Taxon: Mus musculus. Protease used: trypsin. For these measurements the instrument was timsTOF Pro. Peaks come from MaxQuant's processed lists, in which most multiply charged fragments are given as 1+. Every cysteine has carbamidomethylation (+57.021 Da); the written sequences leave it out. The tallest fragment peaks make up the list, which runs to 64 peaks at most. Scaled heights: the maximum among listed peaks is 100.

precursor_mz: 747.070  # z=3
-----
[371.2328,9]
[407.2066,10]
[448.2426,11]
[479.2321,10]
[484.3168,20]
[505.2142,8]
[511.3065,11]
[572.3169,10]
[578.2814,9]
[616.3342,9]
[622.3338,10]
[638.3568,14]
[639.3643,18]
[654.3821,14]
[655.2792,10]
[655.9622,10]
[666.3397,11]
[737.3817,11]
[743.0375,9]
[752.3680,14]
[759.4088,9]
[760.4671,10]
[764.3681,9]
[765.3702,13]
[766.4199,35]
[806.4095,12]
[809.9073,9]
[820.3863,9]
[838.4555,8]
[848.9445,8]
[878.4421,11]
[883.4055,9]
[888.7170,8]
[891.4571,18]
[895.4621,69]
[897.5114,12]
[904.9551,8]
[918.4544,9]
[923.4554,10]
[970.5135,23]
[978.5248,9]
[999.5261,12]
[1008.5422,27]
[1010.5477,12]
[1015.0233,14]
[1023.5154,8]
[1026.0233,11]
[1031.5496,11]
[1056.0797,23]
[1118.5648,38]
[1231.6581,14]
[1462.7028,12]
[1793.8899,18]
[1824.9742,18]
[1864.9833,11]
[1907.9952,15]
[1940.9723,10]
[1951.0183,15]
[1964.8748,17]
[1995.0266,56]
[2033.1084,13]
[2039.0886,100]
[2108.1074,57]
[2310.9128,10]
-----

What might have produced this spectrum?
1. SIVDYKPSLDLLEQQHQLI: 0.99

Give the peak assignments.
y7^2 (448.2426), b5 (578.2814), b11^2 (616.3342), y5 (638.3568), b13^2 (737.3817), y6 (766.4199), y7-NH3 (878.4421), y7 (895.4621), y16^2 (970.5135), y8 (1008.5422), b10 (1118.5648), b11 (1231.6581), y15 (1824.9742), b17 (1995.0266), y17 (2039.0886), b18 (2108.1074)

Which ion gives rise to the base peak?
What appears at m/z 2039.0886 is y17, namely the last 17 residues (VDYKPSLDLLEQQHQLI), charge 1+.

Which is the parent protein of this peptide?
Alpha-actinin-4 (Actn4, P57780), residues 697 to 715.